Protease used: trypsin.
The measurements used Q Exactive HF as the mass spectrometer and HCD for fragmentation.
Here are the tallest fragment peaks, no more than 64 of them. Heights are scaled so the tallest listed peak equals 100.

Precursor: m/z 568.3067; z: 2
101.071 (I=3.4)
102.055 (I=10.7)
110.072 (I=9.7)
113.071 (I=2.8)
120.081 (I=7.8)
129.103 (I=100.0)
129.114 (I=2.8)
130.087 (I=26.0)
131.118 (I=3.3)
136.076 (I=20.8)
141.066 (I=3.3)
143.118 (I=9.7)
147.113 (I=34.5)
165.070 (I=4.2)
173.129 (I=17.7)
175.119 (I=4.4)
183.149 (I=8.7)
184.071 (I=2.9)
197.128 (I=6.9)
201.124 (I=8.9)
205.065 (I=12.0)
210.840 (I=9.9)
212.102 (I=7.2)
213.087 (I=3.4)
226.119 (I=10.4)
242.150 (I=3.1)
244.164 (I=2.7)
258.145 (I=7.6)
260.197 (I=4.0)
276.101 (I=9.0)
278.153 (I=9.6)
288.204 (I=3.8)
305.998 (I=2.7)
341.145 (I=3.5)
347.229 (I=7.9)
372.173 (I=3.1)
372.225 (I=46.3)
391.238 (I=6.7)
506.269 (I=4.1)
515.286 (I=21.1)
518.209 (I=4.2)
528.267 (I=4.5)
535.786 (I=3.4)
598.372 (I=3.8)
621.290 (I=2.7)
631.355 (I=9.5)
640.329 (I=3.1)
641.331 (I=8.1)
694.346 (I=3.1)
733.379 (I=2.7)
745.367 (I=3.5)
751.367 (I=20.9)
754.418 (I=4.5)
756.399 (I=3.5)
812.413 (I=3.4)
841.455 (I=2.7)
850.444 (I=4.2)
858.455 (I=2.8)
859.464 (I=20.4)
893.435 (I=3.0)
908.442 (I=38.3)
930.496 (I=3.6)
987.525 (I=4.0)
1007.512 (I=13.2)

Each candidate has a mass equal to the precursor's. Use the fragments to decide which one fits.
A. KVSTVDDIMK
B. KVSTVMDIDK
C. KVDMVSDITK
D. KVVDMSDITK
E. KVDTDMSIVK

It is A, KVSTVDDIMK. The matched b and y ions number 9 for A, 4 for B, 3 for C, 4 for D and 3 for E.

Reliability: 99%
Labelled peaks: y1 147.11 | y2 278.15 | y3 391.24 | y4 506.27 | y5 621.29 | y8 908.44 | y9 1007.51 | b7 745.37 | b8 858.46 | y1-H2O 129.10 | y1-NH3 130.09